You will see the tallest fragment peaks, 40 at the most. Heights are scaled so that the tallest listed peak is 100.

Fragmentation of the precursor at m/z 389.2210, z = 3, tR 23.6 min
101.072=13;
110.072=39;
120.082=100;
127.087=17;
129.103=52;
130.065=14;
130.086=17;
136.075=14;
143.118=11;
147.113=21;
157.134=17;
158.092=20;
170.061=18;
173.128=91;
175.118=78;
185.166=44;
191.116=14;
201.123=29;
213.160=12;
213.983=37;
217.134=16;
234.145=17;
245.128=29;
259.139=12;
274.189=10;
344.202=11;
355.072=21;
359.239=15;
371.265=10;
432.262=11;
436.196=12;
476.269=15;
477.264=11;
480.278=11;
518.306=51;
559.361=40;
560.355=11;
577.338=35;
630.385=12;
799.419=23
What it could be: {"LVGPSGHPVFR": 0.90}
Error: +0.7 ppm
Share of listed intensity explained: 36%
Protein's organism: Mycobacterium tuberculosis
Neutral mass: 1164.641 Da
Fragment annotation: 110.072 is immonium H; 120.082 is immonium F; 158.092 is y1-NH3; 175.118 is y1; 185.166 is a2; 213.160 is b2; 518.306 is y4; 799.419 is y7

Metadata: Biological source: Mycobacterium tuberculosis. Sample details: material: cells; medium: Middlebrook 7H9 with OADC; extract: whole-cell lysate, in-gel trypsin digest. Proteins were proteolysed with trypsin. Data were collected on Q Exactive.